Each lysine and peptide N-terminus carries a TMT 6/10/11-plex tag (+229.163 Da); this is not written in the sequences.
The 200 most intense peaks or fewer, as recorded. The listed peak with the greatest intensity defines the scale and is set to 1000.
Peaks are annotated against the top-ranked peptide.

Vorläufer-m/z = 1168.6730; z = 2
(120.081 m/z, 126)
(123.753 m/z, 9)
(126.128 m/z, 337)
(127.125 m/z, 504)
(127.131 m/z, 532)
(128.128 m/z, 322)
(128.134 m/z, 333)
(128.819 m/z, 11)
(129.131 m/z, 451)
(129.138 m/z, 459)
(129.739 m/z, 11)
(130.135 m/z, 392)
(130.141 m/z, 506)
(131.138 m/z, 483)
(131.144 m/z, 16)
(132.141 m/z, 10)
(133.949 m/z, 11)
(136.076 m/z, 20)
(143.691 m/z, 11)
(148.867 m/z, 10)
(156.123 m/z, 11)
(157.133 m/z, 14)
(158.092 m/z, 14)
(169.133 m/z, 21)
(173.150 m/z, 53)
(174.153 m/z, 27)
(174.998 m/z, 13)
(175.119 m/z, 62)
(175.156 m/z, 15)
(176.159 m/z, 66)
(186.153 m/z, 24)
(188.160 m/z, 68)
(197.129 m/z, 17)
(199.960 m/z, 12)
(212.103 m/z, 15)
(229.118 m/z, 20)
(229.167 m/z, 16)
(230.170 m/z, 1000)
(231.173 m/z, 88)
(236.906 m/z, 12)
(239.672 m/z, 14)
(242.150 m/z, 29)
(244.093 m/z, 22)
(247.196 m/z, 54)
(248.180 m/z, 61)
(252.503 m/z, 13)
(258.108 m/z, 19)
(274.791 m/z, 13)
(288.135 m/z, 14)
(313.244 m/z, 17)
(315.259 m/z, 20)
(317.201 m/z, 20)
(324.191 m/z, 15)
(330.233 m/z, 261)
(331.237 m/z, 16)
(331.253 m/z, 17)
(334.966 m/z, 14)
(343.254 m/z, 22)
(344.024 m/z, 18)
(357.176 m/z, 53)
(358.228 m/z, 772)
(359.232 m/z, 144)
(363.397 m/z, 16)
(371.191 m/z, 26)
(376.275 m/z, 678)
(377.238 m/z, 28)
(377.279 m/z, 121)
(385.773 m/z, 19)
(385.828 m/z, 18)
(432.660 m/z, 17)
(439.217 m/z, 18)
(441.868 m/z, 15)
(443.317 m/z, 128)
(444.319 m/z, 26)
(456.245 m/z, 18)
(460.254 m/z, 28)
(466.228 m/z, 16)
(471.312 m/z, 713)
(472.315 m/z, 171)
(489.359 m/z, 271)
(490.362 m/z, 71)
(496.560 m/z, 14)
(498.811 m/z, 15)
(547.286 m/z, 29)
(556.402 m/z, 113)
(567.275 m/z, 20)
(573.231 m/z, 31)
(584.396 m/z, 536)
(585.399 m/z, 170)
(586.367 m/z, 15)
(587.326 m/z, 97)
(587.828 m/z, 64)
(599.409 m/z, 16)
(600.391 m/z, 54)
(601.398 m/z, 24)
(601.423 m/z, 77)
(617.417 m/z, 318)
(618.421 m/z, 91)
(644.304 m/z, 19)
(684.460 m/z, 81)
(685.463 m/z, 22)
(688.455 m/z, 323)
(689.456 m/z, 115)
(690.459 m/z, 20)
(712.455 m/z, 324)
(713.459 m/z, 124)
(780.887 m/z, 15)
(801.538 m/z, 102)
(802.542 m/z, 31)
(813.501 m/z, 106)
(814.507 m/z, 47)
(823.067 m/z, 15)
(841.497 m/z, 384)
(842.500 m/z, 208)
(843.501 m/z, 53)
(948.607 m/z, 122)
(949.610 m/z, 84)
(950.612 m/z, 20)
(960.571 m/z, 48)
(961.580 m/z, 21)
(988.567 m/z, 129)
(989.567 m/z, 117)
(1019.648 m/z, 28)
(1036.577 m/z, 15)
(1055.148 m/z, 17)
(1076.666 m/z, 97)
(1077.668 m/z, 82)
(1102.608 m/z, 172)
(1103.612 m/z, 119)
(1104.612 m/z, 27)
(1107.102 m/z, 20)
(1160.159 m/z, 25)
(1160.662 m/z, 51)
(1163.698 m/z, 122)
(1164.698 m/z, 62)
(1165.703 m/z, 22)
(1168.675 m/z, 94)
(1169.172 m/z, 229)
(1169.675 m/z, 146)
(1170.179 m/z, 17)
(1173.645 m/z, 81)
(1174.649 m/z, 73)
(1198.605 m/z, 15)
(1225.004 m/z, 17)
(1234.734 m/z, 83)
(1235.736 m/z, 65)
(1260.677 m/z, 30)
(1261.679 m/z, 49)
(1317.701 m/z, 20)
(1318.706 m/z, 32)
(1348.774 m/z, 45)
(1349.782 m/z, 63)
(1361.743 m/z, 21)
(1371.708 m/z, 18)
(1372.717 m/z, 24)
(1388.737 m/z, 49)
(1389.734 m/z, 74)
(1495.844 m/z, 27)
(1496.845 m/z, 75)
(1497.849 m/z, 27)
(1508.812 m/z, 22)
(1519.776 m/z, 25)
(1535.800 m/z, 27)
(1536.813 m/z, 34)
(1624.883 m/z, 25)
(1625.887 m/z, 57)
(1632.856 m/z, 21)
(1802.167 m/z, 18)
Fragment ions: F immonium (120.081), reporter (126.128), reporter (127.125), reporter (127.131), reporter (128.128), reporter (128.134), reporter (129.131), reporter (129.138), reporter (130.135), reporter (130.141), reporter (131.138), reporter (131.144), reporter iso1 (132.141), tag ion (230.170), tag ion iso1 (231.173), int LQ (242.150), int QE (258.108), a1 (330.233), a1 iso1 (331.237), b1 (358.228), b1 iso1 (359.232), int LQE (371.191), y1 (376.275), y1 iso1 (377.279), a2 (443.317), a2 iso1 (444.319), int FLAQ (460.254), b2 (471.312), b2 iso1 (472.315), y2 (489.359), y2 iso1 (490.362), a3 (556.402), b3 (584.396), b3 iso1 (585.399), y3-H2O (599.409), y3-NH3 (600.391), y3-NH3 iso1 (601.398), y3 (617.417), y3 iso1 (618.421), a4 (684.460), a4 iso1 (685.463), y4 (688.455), y4 iso1 (689.456), y4 iso2 (690.459), b4 (712.455), b4 iso1 (713.459), y5 (801.538), y5 iso1 (802.542), a5 (813.501), a5 iso1 (814.507), b5 (841.497), b5 iso1 (842.500), b5 iso2 (843.501), y6 (948.607), y6 iso1 (949.610), y6 iso2 (950.612), a6 (960.571), a6 iso1 (961.580), b6 (988.567), b6 iso1 (989.567), y7 (1019.648), y8 (1076.666), y8 iso1 (1077.668), b7 (1102.608), b7 iso1 (1103.612), b7 iso2 (1104.612), p-NH3++ (1160.159), p-NH3++ iso1 (1160.662), y9 (1163.698), y9 iso1 (1164.698), y9 iso2 (1165.703), p++ (1168.675), p++ iso1 (1169.172), p++ iso2 (1169.675), p++ iso3 (1170.179), b8 (1173.645), b8 iso1 (1174.649), y10 (1234.734), y10 iso1 (1235.736), b9 (1260.677), b10 (1317.701), b10 iso1 (1318.706), y11 (1348.774), y11 iso1 (1349.782), b11-NH3 (1371.708), b11-NH3 iso1 (1372.717), b11 (1388.737), b11 iso1 (1389.734), y12 (1495.844), b12 (1535.800), b12 iso1 (1536.813), y13 (1624.883)
Top hit: QLLQEFNASGAFLAQLK
Reliability: secure, 99%
Modified residues: only the fixed ones; Chemical formula: C102[13C]8H176N24[15N]2O29; Precursor mass error: +0.4 ppm; Intensity explained: 89%; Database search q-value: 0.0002; Residues the ladder does not order: none

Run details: The sample was obtained from Drosophila melanogaster. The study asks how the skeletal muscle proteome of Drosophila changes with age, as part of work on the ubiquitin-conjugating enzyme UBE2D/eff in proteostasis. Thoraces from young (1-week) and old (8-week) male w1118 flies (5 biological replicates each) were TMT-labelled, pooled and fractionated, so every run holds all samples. Experimental condition: run type: fraction series; strain: w1118; material: thorax (skeletal muscle), male; mixed conditions: age 1 week and 8 weeks; fraction: 14. Digestion: trypsin. Spectra from Orbitrap Fusion, fragmentation method HCD.